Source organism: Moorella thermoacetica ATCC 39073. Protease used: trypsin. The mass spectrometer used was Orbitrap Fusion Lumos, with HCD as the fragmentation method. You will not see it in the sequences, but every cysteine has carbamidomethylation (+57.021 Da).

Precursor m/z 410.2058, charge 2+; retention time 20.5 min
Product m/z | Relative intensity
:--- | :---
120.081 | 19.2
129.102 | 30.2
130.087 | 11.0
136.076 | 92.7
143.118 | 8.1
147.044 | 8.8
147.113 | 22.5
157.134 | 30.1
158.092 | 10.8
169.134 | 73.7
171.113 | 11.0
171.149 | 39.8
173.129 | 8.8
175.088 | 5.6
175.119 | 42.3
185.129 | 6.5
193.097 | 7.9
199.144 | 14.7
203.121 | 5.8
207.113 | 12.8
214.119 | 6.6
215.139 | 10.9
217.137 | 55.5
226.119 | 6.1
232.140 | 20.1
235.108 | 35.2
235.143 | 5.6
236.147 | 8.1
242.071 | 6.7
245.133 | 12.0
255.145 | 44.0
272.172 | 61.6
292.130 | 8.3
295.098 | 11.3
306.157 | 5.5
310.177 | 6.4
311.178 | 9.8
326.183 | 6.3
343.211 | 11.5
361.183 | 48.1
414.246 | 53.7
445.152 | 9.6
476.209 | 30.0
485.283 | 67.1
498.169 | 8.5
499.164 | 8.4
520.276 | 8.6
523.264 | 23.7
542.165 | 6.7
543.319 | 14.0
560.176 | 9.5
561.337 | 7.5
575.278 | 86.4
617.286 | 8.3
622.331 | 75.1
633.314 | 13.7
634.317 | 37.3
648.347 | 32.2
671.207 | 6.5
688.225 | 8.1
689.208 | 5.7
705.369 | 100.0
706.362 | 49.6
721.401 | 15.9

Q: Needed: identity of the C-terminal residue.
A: Residue: arginine (R).

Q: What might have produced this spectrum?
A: LMVDEGR (prob. 95%)

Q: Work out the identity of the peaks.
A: {"175.119": "y1", "232.140": "y2", "361.183": "y3", "476.209": "y4", "575.278": "y5", "245.133": "b2", "158.092": "y1-NH3", "217.137": "a2"}